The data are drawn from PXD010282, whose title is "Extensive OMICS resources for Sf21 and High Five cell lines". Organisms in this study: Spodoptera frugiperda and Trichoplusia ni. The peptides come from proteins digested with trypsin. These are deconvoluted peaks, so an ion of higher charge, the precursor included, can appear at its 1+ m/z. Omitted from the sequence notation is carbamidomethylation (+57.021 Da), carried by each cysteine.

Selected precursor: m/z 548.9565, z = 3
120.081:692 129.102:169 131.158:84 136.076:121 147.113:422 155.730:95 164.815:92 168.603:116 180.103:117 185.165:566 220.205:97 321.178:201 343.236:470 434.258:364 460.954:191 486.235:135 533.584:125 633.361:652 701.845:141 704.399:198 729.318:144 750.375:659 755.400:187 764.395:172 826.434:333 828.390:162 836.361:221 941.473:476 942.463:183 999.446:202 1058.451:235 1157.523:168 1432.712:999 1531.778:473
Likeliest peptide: LVDRVDGADAAQISSK
Confidence: confident, 99%
Runners-up: none found
Mods: none; Chemical formula: C68H117N21O26; Theoretical neutral mass: 1643.8479 Da; Source protein: Glutaredoxin-3 (LOC113505840, A0A7E5WW12); Residues the ladder does not order: D3-G7, A11-Q12
Peak annotations:
y1 +K 147.113
y3 +SS 321.178
y4 +I 434.258
y6 +AQ 633.361
y7 +A 704.399
y14 1432.712
y15 +V 1531.778
b7 755.400
b8 +A 826.434
b9 +D 941.473
y1-H2O 129.102
a2 185.165
DRVD internal 486.235